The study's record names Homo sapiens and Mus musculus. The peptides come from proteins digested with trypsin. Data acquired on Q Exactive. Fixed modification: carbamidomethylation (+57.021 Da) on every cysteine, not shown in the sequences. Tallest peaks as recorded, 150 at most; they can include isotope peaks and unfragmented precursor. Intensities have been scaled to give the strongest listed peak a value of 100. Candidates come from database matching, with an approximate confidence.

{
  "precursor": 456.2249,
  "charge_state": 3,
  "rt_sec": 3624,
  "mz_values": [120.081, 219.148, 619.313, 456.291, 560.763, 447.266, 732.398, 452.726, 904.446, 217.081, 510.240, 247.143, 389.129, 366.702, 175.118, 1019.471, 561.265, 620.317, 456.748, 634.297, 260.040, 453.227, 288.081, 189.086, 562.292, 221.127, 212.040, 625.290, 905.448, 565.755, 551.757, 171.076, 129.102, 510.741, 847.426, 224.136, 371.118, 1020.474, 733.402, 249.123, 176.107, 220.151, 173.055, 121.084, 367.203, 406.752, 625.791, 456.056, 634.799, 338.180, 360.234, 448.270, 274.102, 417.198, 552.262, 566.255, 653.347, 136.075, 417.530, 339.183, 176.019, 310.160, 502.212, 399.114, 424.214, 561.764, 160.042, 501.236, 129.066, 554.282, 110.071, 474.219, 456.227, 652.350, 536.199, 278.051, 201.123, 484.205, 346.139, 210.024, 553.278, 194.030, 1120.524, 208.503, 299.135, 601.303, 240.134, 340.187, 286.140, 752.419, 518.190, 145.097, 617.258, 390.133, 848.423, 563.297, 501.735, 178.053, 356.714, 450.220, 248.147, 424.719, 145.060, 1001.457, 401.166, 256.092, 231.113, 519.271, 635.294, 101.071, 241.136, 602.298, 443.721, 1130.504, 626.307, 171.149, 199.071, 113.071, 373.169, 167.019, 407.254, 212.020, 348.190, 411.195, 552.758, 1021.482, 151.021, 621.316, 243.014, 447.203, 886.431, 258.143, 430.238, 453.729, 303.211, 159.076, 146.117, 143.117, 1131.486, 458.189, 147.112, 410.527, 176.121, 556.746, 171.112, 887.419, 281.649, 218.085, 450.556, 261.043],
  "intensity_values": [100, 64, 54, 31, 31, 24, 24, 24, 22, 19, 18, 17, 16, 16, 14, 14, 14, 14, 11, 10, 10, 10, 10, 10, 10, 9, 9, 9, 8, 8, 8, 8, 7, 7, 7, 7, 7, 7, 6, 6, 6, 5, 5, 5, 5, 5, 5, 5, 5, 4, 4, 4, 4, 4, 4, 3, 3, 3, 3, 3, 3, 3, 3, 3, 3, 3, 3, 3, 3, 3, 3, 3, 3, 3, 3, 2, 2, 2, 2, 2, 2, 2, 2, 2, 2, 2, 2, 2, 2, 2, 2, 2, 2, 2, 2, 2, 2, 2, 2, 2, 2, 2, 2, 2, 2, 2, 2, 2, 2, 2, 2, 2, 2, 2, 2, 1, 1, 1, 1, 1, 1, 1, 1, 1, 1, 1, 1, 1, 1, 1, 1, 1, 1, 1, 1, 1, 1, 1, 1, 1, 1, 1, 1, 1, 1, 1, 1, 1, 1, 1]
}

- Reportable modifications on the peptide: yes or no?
  None.

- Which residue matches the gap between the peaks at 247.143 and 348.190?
  A difference of 101.047 is observed; it matches threonine (T), residue mass 101.048.

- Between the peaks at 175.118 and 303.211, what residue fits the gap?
  They sit 128.093 apart, and that matches lysine (K) (residue mass 128.095).

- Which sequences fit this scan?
  VFTDGDLGDSGKR
How sure: 0.99

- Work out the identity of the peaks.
  immonium F 120.081
immonium F M+1 121.084
int(LG-28) 143.117
int(SG) 145.060
int(LG) 171.112
int(DG) 173.055
y1 175.118
y1 M+1 176.121
int(TD-28) 189.086
int(TD-18) 199.071
int(TD) 217.081
int(TD) M+1 218.085
a2 219.148
a2 M+1 220.151
int(FT-28) 221.127
y4^2 224.136
int(FT-18) 231.113
b2 247.143
b2 M+1 248.147
int(FT) 249.123
int(TDG-18) 256.092
int(TDG) 274.102
y5^2 281.649
int(GDL) 286.140
int(DGD) 288.081
y2 303.211
y6^2 310.160
b3 348.190
y3 360.234
y7^2 366.702
y7^2 M+1 367.203
int(LGDS) 373.169
int(TDGD) 389.129
int(TDGD) M+1 390.133
int(DGDL) 401.166
y8^2 424.214
y8^2 M+1 424.719
y4-17 430.238
y9-18^2 443.721
y4 447.266
y4 M+1 448.270
parent-18^3 450.220
parent-18^3 M+1 450.556
y9^2 452.726
y9^2 M+1 453.227
y9^2 M+2 453.729
y10-18^2 501.236
y10-18^2 M+1 501.735
y10^2 510.240
y10^2 M+1 510.741
y11-18^2 551.757
y11-18^2 M+1 552.262
y11^2 560.763
y11^2 M+1 561.265
y11^2 M+2 561.764
y5 562.292
y5 M+1 563.297
y6-18 601.303
b6-18 617.258
y6 619.313
y6 M+1 620.317
y6 M+2 621.316
y12-18^2 625.290
y12-18^2 M+1 625.791
y12^2 634.297
y12^2 M+1 634.799
y7 732.398
y7 M+1 733.402
y8 847.426
y8 M+1 848.423
y9-18 886.431
y9-17 887.419
y9 904.446
y9 M+1 905.448
y10-18 1001.457
y10 1019.471
y10 M+1 1020.474
y10 M+2 1021.482
y11 1120.524